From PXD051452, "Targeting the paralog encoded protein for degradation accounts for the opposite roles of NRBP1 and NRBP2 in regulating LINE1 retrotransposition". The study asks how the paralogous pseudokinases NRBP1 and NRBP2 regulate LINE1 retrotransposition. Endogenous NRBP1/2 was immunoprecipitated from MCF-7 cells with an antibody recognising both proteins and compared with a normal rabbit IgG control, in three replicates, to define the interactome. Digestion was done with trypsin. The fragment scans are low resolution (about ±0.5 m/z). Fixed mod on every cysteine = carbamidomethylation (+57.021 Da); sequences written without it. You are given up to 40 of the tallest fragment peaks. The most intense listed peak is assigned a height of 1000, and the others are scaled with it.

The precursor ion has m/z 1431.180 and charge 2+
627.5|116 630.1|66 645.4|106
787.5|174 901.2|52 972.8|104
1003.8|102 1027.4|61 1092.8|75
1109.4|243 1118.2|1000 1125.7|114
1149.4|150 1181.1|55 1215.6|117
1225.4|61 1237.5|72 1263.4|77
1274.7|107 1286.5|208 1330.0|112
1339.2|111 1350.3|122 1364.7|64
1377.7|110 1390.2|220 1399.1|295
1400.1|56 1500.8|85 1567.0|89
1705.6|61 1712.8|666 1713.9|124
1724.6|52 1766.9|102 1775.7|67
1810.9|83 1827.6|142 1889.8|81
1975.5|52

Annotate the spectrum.
y5+ at 645.4 | y7+ +AA at 787.5 | y9+ +AN at 972.8 | y11+ +QD at 1215.6 | y12+ +A at 1286.5 | y14+ +TL at 1500.8 | y16+ +PD at 1712.8 | y17+ +D at 1827.6 | y20++ +PM(+15.99)Y at 1118.2 | y23++ +ALE at 1274.7 | y24++ +E at 1339.2 | b10+ at 1149.4 | b17+ at 1889.8 | y17-NH3+ at 1810.9 | b6+ or y5-H2O+ at 627.5 | y16+ 13C at 1713.9

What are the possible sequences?
ALEALEPM(+15.99)YDPDTLAQDANAAQQELK
Estimated probability: 0.99

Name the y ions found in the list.
y5, y7, y9, y11, y12, y14, y16, y17, y20, y23 and y24.

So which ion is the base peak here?
m/z 1118.2 is assigned as y20++, that is, the last 20 residues (PMYDPDTLAQDANAAQQELK), charge 2+.